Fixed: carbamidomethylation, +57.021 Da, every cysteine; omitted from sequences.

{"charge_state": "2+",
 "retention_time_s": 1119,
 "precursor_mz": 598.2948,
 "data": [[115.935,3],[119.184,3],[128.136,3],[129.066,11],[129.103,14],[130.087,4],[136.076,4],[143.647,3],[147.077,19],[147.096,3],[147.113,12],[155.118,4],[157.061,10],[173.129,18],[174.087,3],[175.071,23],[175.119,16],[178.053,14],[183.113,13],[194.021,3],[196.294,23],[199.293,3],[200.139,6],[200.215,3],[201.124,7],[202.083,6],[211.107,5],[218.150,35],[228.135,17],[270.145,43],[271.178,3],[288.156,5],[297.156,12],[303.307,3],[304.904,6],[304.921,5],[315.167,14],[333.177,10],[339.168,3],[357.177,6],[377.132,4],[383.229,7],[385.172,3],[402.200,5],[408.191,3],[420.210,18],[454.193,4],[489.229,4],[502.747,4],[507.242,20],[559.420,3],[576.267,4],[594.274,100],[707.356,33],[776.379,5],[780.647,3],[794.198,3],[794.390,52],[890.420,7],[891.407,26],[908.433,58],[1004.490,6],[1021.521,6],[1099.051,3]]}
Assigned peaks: y1-H2O = 129.10, y1-NH3 = 130.09, a2 = 147.08, y1 = 147.11, b2-H2O = 157.06, int(NS-CO) = 174.09, b2 = 175.07, y2-H2O = 200.14, y2-NH3 = 201.12, int(NS) = 202.08, y2 = 218.15, int(LN) = 228.14, b3-H2O = 270.15, b3 = 288.16, y3-H2O = 315.17, y3 = 333.18, int(SSSD) = 377.13, b4-NH3 = 385.17, b4 = 402.20, y4 = 420.21, b5 = 489.23, y10-NH3++ = 502.75, y5 = 507.24, y6-H2O = 576.27, y6 = 594.27, y7 = 707.36, b8 = 776.38, y8 = 794.39, y9-H2O = 890.42, y9-NH3 = 891.41, y9 = 908.43, y10-NH3 = 1004.49, y10 = 1021.52
Putative peptide: SSLNSISSSDAK
Certainty: 99%
Modified residues: none | Molecular formula: C47H82N14O22 | Calculated monoisotopic mass: 1194.5728 Da | Explained intensity: 75% | Bond coverage: 10 of 11 | Protein: Dual specificity calcium/calmodulin-dependent 3',5'-cyclic nucleotide phosphodiesterase 1C (PDE1C, Q14123) | Stretches of unproven order: none

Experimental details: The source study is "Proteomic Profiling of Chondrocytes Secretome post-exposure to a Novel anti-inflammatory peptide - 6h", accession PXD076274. The sample derives from Homo sapiens. Conditions of this sample: strain: SW1353. The protease here was trypsin. The measurements were made on Q Exactive HF.